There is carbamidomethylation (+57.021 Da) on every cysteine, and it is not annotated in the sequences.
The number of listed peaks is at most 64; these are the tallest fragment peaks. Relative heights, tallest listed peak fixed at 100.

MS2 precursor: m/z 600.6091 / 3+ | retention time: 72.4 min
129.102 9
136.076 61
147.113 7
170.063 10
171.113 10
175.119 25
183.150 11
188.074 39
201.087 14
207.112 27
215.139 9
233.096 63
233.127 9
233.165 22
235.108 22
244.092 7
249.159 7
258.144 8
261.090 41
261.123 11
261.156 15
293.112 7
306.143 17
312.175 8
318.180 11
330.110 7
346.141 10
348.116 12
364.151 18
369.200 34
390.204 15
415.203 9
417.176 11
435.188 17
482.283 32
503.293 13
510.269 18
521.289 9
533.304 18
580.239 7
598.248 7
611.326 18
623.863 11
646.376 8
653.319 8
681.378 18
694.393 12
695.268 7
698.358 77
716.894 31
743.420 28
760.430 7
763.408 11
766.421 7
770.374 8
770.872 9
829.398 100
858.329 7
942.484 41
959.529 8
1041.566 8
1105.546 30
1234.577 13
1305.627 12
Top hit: MESFAEYIMSEIGHR
Confidence: 99%
Elemental formula: C78H118N20O25S2
Monoisotopic mass: 1798.8018 Da
Precursor mass error: +2.0 ppm
Share of listed intensity explained: 63%
Bond coverage: 12 of 14
Species: Psylliodes chrysocephalus
Precursor neutral mass: 1798.805 Da
Residues the ladder does not order: M1-E2, S3-F4
Matched peaks: 136.076 (Imm-Y), 171.113 (IG internal), 175.119 (y1), 201.087 (AE internal), 207.112 (SF-CO internal), 233.096 (a2), 235.108 (SF internal), 261.090 (b2), 293.112 (EY internal), 306.143 (SFA internal), 312.175 (y2), 330.110 (b3-H2O), 346.141 (ESF-H2O internal), 364.151 (ESF internal), 369.200 (y3), 415.203 (y7^2), 435.188 (ESFA internal), 482.283 (y4), 611.326 (y5), 653.319 (y11^2), 695.268 (b6), 698.358 (y6), 770.374 (y13^2), 770.872 (y13^2 iso1), 829.398 (y7), 858.329 (b7), 942.484 (y8), 1105.546 (y9), 1234.577 (y10), 1305.627 (y11)

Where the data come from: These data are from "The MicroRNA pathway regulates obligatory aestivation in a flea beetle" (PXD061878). Sample organism: Psylliodes chrysocephalus. The sample: material: whole body, adult females (pool of 4). Protein digestion was performed with trypsin. The measurements used Q Exactive as the mass spectrometer and HCD for fragmentation.